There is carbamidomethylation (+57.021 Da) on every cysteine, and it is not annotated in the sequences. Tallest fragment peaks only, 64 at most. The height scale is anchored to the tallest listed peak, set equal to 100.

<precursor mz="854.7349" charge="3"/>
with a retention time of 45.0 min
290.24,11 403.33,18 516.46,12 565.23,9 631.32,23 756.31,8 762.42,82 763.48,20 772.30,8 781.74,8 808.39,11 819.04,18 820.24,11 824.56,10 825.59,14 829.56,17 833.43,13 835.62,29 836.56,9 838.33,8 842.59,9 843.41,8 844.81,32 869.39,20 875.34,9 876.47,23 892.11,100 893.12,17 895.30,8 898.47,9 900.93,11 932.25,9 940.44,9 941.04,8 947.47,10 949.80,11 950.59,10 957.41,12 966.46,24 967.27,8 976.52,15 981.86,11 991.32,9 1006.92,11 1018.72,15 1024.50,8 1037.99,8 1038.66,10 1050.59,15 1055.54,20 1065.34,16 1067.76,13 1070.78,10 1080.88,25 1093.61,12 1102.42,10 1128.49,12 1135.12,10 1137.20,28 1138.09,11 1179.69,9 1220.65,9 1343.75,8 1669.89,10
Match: YYNLSDIGESTVEDTIMDIIDR
Match confidence: confident
Competing matches: none
PTMs: none; Matched intensity: 51%; Bonds covered: 12 of 21; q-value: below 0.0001; Taxon: Eubacterium limosum; Precursor neutral mass: 2561.183 Da; Order not shown by the fragments: Y1-D6, S10-V12, E13-D14, D21-R22
What each peak is:
y2+ 290.24
y3+ 403.33
y4+ 516.46
y5+ 631.32
b6+ 756.31
y6+ 762.42
y6+ 13C 763.48
y14++ 819.04
b15-H2O++ 835.62
b15++ 844.81
b7+ 869.39
y7+ 875.34
b16-H2O++ 892.11
a8+ 898.47
b16++ 900.93
b17-H2O++ 957.41
b17++ 966.46
y8+ 976.52
b9+ 1055.54
b20++ 1137.20
y10+ 1220.65

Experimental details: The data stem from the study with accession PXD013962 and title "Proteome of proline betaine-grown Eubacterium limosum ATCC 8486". The biological material was derived from Eubacterium limosum. Sample details: strain: ATCC 8486; material: cells; medium: defined medium with 50 mM proline betaine; treatment: growth substrate proline betaine. Protease for the digest: trypsin. Data acquired on Orbitrap Fusion. The fragment scans are low resolution (about ±0.5 m/z).